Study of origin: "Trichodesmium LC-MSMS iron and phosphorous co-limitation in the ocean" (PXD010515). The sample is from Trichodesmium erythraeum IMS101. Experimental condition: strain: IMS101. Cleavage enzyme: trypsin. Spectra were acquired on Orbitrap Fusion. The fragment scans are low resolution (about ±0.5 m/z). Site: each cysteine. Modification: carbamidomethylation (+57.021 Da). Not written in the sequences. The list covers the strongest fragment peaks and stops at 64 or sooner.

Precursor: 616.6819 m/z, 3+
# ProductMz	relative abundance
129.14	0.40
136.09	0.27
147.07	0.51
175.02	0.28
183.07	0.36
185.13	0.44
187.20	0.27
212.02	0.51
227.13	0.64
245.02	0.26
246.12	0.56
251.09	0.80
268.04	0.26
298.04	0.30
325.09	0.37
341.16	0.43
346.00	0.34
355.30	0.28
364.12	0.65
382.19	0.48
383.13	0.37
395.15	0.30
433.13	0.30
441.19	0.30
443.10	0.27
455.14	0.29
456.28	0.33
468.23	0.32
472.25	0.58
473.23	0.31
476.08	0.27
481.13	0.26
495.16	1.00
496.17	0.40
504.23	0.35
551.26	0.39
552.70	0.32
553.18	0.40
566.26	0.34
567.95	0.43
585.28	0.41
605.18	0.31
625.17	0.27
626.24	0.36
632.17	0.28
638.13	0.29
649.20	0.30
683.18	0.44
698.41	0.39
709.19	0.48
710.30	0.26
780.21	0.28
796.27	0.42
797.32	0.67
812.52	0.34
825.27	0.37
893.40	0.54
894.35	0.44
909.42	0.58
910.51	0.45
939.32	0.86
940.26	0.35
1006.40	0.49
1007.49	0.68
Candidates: {"HLMLVDDDPNLILLVK": "very high"}
Modifications: none | Formula: C84H142N20O24S | Precursor mass error: +0.7 ppm | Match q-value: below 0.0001 | Protein match: Two component transcriptional regulator, LuxR family (Tery_4323, Q10WQ7) | Protein positions: 11-26 | Taxon: Trichodesmium erythraeum | Neutral mass: 1847.024 Da
Peak identities: 495.16 b4 | 939.32 b8 | 251.09 b2 | 364.12 b3-H2O | 472.25 y4 | 246.12 y2 | 147.07 y1 | 709.19 b6 | 382.19 b3 | 341.16 y3-H2O | 585.28 y5 | 496.17 b4 13C | 698.41 y6 | 940.26 b8 13C | 812.52 y7 | 298.04 b5^2+ | 455.14 y8^2+ or y4-NH3 | 632.17 b11^2+ | 355.30 b6^2+ | 710.30 b6 13C